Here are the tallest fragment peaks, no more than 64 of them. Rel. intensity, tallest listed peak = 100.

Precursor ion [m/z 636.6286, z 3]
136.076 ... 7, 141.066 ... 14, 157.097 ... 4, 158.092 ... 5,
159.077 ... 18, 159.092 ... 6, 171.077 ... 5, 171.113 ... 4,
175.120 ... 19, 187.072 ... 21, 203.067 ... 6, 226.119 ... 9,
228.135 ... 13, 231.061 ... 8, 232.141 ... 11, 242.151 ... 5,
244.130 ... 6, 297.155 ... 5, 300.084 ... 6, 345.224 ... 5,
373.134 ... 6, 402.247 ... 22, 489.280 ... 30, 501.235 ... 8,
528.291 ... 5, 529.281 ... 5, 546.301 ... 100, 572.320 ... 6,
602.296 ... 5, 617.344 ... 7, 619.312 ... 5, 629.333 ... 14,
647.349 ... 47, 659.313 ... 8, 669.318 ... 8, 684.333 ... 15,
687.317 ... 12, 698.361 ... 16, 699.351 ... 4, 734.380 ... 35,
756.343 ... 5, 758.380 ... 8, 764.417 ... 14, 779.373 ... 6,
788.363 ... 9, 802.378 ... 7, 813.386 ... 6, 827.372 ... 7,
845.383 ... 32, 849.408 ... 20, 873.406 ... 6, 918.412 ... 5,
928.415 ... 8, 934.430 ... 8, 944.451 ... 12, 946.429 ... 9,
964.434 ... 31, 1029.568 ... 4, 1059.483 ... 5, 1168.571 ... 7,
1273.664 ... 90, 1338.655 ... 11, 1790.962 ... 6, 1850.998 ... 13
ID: ADADKWTGVDDSTGSGIGR - 99%
Modified residues: none | Elemental formula: C78H122N24O32 | Mass error: -0.9 ppm | Share of listed intensity explained: 62% | Organism: Sordaria macrospora | Measured neutral mass: 1906.864 Da
Annotated peaks:
136.076 ... 7 "unassigned", 141.066 ... 14 "unassigned", 157.097 ... 4 "internal-GV", 158.092 ... 5 "y1-NH3",
159.077 ... 18 "a2", 159.092 ... 6 "W immonium", 171.077 ... 5 "unassigned", 171.113 ... 4 "internal-GI",
175.120 ... 19 "y1", 187.072 ... 21 "b2", 203.067 ... 6 "internal-DS", 226.119 ... 9 "unassigned",
228.135 ... 13 "internal-GIG", 231.061 ... 8 "internal-DD", 232.141 ... 11 "y2", 242.151 ... 5 "unassigned",
244.130 ... 6 "internal-DK", 297.155 ... 5 "unassigned", 300.084 ... 6 "unassigned", 345.224 ... 5 "y3",
373.134 ... 6 "b4", 402.247 ... 22 "y4", 489.280 ... 30 "y5", 501.235 ... 8 "b5",
528.291 ... 5 "y6-H2O", 529.281 ... 5 "unassigned", 546.301 ... 100 "y6", 572.320 ... 6 "unassigned",
602.296 ... 5 "unassigned", 617.344 ... 7 "unassigned", 619.312 ... 5 "unassigned", 629.333 ... 14 "y7-H2O",
647.349 ... 47 "y7", 659.313 ... 8 "a6", 669.318 ... 8 "unassigned", 684.333 ... 15 "unassigned",
687.317 ... 12 "b6", 698.361 ... 16 "unassigned", 699.351 ... 4 "unassigned", 734.380 ... 35 "y8",
756.343 ... 5 "unassigned", 758.380 ... 8 "unassigned", 764.417 ... 14 "unassigned", 779.373 ... 6 "unassigned",
788.363 ... 9 "b7", 802.378 ... 7 "unassigned", 813.386 ... 6 "unassigned", 827.372 ... 7 "b8-H2O",
845.383 ... 32 "b8", 849.408 ... 20 "y9", 873.406 ... 6 "unassigned", 918.412 ... 5 "unassigned",
928.415 ... 8 "unassigned", 934.430 ... 8 "unassigned", 944.451 ... 12 "b9", 946.429 ... 9 "y10-H2O",
964.434 ... 31 "y10", 1029.568 ... 4 "unassigned", 1059.483 ... 5 "b10", 1168.571 ... 7 "unassigned",
1273.664 ... 90 "unassigned", 1338.655 ... 11 "unassigned", 1790.962 ... 6 "unassigned", 1850.998 ... 13 "unassigned"

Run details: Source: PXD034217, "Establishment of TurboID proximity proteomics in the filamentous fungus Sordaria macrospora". Sample source (organism): Sordaria macrospora. Sample conditions: material: mycelium; medium: Sordaria Westergaard's medium with 50 nM biotin and 40 mg/L arginine; time: 4 days growth; treatment: biotin boost 10 µM, 30 min; extract: biotin affinity purification (Strep-Tactin). Protein cleavage by trypsin. Analysis was carried out on Q Exactive HF. These are deconvoluted peaks, so an ion of higher charge, the precursor included, can appear at its 1+ m/z.